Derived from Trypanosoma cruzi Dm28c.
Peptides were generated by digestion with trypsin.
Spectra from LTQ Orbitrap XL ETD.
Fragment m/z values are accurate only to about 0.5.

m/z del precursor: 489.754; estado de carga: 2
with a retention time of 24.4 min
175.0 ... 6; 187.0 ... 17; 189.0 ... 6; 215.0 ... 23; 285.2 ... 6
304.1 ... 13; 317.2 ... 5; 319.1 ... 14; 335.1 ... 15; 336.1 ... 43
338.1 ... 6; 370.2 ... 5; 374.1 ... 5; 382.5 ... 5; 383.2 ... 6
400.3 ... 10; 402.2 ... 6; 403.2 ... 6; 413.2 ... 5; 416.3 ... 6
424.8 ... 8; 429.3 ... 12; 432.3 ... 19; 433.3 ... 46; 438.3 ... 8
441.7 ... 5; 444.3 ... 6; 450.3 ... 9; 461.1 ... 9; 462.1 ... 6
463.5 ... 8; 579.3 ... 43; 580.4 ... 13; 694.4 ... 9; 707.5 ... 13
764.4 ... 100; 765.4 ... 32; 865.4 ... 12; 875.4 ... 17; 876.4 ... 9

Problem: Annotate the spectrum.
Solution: 175.0 -> y1; 187.0 -> a2; 215.0 -> b2; 304.1 -> y2; 383.2 -> b4-NH3; 400.3 -> b4; 432.3 -> y3; 433.3 -> y7++; 579.3 -> y4; 580.4 -> y4 isotope; 707.5 -> y5; 764.4 -> y6; 765.4 -> y6 isotope; 865.4 -> y7

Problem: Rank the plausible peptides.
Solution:
1) LTGQFQER (prob. 99%)

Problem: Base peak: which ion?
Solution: That's y6 at m/z 764.4, in other words the last 6 residues (GQFQER), charge 1+.

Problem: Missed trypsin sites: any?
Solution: Missed sites: 0.

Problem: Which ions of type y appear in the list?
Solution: y1, y2, y3, y4, y5, y6 and y7.